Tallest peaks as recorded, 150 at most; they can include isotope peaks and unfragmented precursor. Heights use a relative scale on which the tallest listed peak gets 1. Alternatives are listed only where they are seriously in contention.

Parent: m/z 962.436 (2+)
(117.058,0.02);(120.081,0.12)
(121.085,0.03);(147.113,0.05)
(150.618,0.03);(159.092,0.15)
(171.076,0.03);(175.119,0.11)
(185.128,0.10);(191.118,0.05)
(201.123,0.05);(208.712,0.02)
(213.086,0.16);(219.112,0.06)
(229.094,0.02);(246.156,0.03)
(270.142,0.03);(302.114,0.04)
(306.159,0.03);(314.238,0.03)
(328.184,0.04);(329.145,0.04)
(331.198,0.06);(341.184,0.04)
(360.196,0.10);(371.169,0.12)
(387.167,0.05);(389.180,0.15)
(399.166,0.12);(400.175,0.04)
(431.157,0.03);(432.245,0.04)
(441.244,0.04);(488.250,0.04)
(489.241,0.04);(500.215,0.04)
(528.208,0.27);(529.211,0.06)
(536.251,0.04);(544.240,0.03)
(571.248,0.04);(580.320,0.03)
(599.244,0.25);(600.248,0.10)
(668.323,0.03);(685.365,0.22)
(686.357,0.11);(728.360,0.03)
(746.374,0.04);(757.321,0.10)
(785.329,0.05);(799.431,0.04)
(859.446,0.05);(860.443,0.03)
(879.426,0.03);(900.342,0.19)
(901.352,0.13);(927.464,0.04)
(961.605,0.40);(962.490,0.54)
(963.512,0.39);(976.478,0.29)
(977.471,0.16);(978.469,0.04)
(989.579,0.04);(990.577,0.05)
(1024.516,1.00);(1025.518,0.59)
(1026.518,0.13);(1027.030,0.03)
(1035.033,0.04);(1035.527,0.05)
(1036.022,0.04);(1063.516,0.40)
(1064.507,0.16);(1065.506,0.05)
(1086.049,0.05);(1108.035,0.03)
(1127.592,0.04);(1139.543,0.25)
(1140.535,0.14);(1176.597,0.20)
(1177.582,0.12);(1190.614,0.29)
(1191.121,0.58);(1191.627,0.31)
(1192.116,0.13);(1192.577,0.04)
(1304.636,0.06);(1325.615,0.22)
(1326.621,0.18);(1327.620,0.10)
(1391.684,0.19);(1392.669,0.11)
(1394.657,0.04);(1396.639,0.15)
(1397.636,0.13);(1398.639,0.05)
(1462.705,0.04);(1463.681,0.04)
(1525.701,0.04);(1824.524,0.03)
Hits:
1. PDWEAWDPNQPVENAR [0.99]
Chemical formula: C85H118N24O28
Calculated monoisotopic mass: 1922.8547 Da
Intensity explained: 40%
Order not fixed by the main ion series: P1-D2, N9-Q10, P11-V12
Assignments: 175.119 y1, 246.156 y2, 360.196 y3, 489.241 y4, 685.365 y6, 927.464 y8, 1024.516 y9, 1139.543 y10, 1325.615 y11, 1525.701 y13, 213.086 b2, 399.166 b3, 528.208 b4, 599.244 b5, 785.329 b6, 900.342 b7, 371.169 a3, 500.215 a4, 571.248 a5, 302.114 DW internal, 387.167 WEA internal, 431.157 DWE internal, 159.092 immonium W, 529.211 b4 iso1, 600.248 b5 iso1, 901.352 b7 iso1, 1025.518 y9 iso1, 1026.518 y9 iso2, 1326.621 y11 iso1, 1327.620 y11 iso2

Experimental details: Species sampled: Homo sapiens. Experimental condition: material: cell line; strain: IOSE7675. Precursor fragmentation: HCD.